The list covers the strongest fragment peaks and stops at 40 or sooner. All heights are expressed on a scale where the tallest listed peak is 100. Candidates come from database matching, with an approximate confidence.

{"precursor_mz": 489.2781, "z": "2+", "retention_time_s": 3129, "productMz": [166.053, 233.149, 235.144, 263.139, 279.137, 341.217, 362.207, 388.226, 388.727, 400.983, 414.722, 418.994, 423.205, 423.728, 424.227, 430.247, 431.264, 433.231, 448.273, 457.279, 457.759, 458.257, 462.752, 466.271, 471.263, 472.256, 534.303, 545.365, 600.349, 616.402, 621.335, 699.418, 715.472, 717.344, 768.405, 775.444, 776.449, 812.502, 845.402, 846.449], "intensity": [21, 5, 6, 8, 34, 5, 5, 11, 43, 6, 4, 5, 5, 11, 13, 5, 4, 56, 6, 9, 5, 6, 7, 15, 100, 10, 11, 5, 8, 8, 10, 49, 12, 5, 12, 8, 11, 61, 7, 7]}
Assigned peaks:
* 166.05 = y(1)+
* 279.14 = y(2)+
* 600.35 = b(6)+
* 699.42 = b(7)+
* 812.50 = b(8)+
* 457.28 = precursor-CH4SO++
* 472.26 = internal-PGGFL
Candidate: KPGGFLVIM[Oxidation] (high)
Modified residues: oxidation on M9
Formula: C46H76N10O11S
Error: +0.1 ppm
Explained intensity: 31%
Bonds covered: 3 of 8
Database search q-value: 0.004
Protein's organism: Homo sapiens
Precursor neutral mass: 976.542 Da

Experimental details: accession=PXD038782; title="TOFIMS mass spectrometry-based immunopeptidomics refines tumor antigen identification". The sample analysed here came from Homo sapiens. Experimental condition: extract: HLA ligand immunoaffinity purification; method: Orbitrap Fusion Lumos DDA. The peptides were analyzed without enzymatic digestion. Fragmented using CID.